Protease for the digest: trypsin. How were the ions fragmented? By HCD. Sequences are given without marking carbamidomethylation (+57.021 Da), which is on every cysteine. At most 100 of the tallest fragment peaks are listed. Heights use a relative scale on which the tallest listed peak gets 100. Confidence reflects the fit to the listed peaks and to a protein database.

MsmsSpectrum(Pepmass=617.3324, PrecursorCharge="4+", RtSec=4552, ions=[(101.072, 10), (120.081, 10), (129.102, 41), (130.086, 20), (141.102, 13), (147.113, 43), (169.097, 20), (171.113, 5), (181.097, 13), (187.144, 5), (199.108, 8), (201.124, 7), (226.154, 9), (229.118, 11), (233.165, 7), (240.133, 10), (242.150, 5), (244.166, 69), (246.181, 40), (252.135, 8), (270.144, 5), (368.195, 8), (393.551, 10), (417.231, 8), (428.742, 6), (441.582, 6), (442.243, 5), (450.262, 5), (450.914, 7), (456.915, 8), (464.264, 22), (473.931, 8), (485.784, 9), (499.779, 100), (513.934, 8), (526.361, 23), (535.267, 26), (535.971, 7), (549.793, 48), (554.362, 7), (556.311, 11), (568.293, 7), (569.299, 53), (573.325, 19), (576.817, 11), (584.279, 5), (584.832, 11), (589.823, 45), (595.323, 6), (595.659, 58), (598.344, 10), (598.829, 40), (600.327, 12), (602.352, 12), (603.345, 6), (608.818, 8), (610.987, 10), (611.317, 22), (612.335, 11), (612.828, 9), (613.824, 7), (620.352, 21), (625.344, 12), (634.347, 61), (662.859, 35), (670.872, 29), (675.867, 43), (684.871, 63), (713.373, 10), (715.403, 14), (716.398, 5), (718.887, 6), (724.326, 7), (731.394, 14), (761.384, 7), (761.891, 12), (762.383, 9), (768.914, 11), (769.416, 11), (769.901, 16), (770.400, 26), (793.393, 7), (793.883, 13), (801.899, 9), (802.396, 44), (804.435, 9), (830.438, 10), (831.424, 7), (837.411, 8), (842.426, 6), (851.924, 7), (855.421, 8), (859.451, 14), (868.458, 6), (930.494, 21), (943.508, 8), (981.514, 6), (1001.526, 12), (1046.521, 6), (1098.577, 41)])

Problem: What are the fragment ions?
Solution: y1 at 147.11, y2 at 244.17, y6 at 602.35, y7 at 731.39, y8 at 859.45, y9 at 930.49, y10 at 1001.53, y11 at 1098.58, y11 2+ at 549.79, y16 2+ at 770.40, b9 2+ at 428.74, b10 2+ at 464.26, b11 2+ at 499.78, b13 2+ at 598.83, b14 2+ at 634.35, b15 2+ at 684.87, b15 3+ at 456.92, b17 2+ at 768.91, b18 2+ at 804.44, b19 2+ at 868.46, y1-H2O at 129.10, y1-NH3 at 130.09, y2-H2O at 226.15, y8-NH3 at 842.43, y16-NH3 2+ at 761.89, b11-NH3 at 981.51, b13-H2O 2+ at 589.82, b14-H2O 2+ at 625.34, b15-H2O 2+ at 675.87, parent-H2O 4+ at 612.83, int. AP-CO at 141.10, int. AP at 169.10, int. PT-CO at 171.11, int. PT-H2O at 181.10, int. PT at 199.11, int. AAP at 240.13, int. APT-H2O at 252.14, int. APT at 270.14, int. PAAQ at 368.20, immonium Q at 101.07, b17 2+ 13C at 769.42

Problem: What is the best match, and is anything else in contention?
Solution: ARRAASAATAAPTATPAAQESGTIPK (99%)

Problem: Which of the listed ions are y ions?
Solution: y1, y2, y6, y7, y8, y9, y10, y11 and y16.

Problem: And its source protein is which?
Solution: Alkyldihydroxyacetonephosphate synthase, peroxisomal (AGPS, O00116), residues 60 to 85.

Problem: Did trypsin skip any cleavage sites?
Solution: 2, after R2 and R3.